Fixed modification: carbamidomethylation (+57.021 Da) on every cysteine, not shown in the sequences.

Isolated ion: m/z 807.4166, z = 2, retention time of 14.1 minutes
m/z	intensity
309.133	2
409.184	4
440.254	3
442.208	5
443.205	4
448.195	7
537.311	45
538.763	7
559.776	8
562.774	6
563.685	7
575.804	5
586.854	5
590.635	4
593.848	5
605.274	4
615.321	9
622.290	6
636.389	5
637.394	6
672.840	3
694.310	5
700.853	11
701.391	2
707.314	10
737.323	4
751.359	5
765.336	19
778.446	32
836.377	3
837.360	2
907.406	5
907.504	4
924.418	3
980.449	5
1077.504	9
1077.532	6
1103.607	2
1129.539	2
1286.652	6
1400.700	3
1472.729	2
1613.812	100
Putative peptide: AAAGGGGAGHEAAVPAPPR
Chance of being right: 0.99
Mods: none
Chemical formula: C68H108N24O22
Calculated monoisotopic mass: 1612.8070 Da
Mass error: +7.2 ppm
Matched intensity: 65%
Bonds covered: 10 of 18
Protein match: 3-hydroxyisobutyrate dehydrogenase (CHLRE_14g630859v5, A0A2K3CYQ5)
Location: 90-108
Organism: Chlamydomonas reinhardtii
Precursor neutral mass: 1612.819 Da
Fragment matches: 440.254 = y4; 537.311 = y5; 636.389 = y6; 778.446 = y8; 907.504 = y9; 615.321 = y13 2+; 1286.652 = y14; 1400.700 = y16; 700.853 = y16 2+; 442.208 = b7; 707.314 = b10; 836.377 = b11; 907.406 = b12; 1077.504 = b14; 1613.812 = parent; 409.184 = int. HEAA

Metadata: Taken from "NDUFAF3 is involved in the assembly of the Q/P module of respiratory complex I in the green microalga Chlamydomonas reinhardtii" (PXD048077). Sample species: Chlamydomonas reinhardtii. Sample details: material: purified mitochondria; extract: immunoprecipitation eluate. Protease: trypsin. Spectra were acquired on Q Exactive.